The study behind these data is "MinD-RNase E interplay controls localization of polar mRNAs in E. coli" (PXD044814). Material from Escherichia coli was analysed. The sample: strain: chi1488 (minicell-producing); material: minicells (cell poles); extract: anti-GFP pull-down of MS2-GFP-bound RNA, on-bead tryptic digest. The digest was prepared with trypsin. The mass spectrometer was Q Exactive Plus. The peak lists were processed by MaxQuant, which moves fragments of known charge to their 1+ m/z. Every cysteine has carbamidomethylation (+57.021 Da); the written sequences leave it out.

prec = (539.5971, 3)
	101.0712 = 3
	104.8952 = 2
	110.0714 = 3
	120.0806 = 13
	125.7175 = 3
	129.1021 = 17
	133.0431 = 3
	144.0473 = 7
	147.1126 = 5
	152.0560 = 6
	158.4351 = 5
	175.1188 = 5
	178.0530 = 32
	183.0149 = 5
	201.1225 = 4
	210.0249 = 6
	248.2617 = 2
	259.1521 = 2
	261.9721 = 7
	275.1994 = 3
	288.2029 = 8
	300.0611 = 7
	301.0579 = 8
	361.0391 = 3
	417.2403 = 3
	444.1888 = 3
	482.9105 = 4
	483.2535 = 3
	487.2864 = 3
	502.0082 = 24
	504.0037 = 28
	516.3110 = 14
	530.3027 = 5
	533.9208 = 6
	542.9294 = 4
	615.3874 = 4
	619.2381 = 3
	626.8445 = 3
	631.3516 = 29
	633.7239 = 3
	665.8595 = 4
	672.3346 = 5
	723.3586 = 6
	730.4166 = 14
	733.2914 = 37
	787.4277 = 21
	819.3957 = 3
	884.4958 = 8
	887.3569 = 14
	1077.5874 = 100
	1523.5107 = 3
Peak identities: 175.12 = y1 +R | 530.30 = y4 +QLN | 631.35 = y5 +T | 730.42 = y6 +V | 787.43 = y7 +G | 884.50 = y8 +P | 619.24 = b4 | 733.29 = b5 +N | 887.36 = b7 +PG | 444.19 = b7^2+ | 533.92 = prec-NH3^3+ | 483.25 = PGVTQ internal | 101.07 = imm. Q
Best candidate: RDW[Dioxidation]ENPGVTQLNR
Certainty: highly likely, 85%
Elemental formula: C67H105N23O24 | Mass error: -0.5 ppm | Cleavages seen: 7 of 12 | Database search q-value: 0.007 | From protein: Beta-galactosidase (lacZ, Q8X685) | Location: 15-27 | Protein's organism: Escherichia coli